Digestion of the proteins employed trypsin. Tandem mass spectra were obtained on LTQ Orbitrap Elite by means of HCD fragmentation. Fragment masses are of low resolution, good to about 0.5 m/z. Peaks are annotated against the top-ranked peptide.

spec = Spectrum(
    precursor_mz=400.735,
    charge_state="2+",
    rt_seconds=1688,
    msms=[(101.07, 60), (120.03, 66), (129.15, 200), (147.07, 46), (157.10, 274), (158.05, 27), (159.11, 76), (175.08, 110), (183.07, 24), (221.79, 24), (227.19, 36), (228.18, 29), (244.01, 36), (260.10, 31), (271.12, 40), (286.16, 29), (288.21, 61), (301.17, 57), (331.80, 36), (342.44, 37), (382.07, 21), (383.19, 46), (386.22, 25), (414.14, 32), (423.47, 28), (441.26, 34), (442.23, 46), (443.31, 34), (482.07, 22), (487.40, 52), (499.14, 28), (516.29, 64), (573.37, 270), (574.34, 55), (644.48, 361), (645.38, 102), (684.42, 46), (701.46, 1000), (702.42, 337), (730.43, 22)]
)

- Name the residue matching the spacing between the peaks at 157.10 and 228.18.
  Measured gap 71.08 versus residue mass 71.04: a match to alanine (A).

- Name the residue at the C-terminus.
  Arginine (R)

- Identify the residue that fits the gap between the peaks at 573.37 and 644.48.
  The step is 71.11; alanine (A) has residue mass 71.04 and matches it.

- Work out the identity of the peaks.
  129.15 a(2), 157.10 b(2), 175.08 y(1), 228.18 b(3), 271.12 y(2)-NH3, 288.21 y(2), 516.29 y(4), 573.37 y(5), 574.34 y(5) M+1, 644.48 y(6), 645.38 y(6) M+1, 684.42 y(7)-NH3, 701.46 y(7), 702.42 y(7) M+1

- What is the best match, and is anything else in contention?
  VGAGDLIR (99%)

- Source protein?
  Glucanase (Ccel_0732, B8I7V4, Ruminiclostridium cellulolyticum), residues 30 to 37.

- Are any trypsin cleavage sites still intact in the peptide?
  None.